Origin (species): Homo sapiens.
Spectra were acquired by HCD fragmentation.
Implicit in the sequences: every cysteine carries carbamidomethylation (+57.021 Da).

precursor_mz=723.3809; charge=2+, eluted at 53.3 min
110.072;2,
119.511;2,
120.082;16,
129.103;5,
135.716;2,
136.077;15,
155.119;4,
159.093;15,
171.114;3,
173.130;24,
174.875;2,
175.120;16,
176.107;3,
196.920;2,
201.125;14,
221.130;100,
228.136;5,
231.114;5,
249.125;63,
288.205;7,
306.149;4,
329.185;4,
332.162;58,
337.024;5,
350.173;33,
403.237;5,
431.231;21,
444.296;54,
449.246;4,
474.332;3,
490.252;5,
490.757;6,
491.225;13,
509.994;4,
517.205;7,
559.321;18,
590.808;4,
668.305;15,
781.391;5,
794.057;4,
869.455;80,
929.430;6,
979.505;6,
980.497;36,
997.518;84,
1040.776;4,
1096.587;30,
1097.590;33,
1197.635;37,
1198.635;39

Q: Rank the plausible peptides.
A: TFTVQFYDGVIR [very high]

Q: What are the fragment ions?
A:
175.120: y(1)
288.205: y(2)
444.296: y(4)
559.321: y(5)
869.455: y(7)
997.518: y(8)
1096.587: y(9)
1197.635: y(10)
249.125: b(2)
350.173: b(3)
449.246: b(4)
979.505: y(8)-H2O
980.497: y(8)-NH3
490.252: y(8)-H2O(2+)
590.808: y(10)-NH3(2+)
231.114: b(2)-H2O
332.162: b(3)-H2O
431.231: b(4)-H2O
221.130: a(2)
173.130: int(TV-CO)
201.125: int(TV)
228.136: int(VQ)
329.185: int(TVQ)
120.082: imm. F
136.077: imm. Y
490.757: y(8)-H2O(2+) iso1
1097.590: y(9) iso1
1198.635: y(10) iso1

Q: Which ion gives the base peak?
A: The signal at m/z 221.130 corresponds to a(2), namely the first 2 residues (TF), charge 1+, minus CO.

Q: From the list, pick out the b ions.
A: b2, b3 and b4.

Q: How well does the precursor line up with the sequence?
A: Error +8.4 ppm vs. calculated m/z 723.3748.